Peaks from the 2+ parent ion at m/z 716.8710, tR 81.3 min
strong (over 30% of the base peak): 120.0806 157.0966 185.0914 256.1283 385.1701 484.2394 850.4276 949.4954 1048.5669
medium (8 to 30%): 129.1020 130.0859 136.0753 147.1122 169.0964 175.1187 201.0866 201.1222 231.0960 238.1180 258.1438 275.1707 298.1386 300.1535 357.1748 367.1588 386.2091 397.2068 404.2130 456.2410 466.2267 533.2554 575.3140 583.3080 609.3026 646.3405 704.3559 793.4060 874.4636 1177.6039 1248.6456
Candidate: SPAEVVGFLEEQK
Confidence in the match: secure
Molecular formula: C64H101N15O22
Theoretical neutral mass: 1431.7246 Da
Error: +2.0 ppm
Intensity explained: 90%
Cleavages seen: 11 of 12
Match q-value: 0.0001
Protein's organism: Marchantia polymorpha
Observed mass: 1431.727 Da
Annotated peaks: 120.0806 [immonium F], 129.1020 [y1-H2O], 130.0859 [y1-NH3], 147.1122 [y1], 157.0966 [a2], 169.0964 [int. PA], 185.0914 [b2], 201.0866 [int. AE], 238.1180 [b3-H2O], 256.1283 [b3], 258.1438 [y2-NH3], 275.1707 [y2], 298.1386 [int. PAE], 300.1535 [int. AEV], 357.1748 [a4], 367.1588 [b4-H2O], 385.1701 [b4], 397.2068 [y6²⁺], 404.2130 [y3], 456.2410 [a5], 466.2267 [b5-H2O], 484.2394 [b5], 533.2554 [y4], 583.3080 [b6], 646.3405 [y5], 793.4060 [y6], 850.4276 [y7], 949.4954 [y8], 1048.5669 [y9], 1177.6039 [y10], 1248.6456 [y11]

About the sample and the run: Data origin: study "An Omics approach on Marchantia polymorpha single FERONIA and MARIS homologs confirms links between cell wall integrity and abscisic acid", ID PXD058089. Source organism: Marchantia polymorpha. Digested with trypsin. For these measurements the instrument was Q Exactive Plus and fragmentation was done by HCD.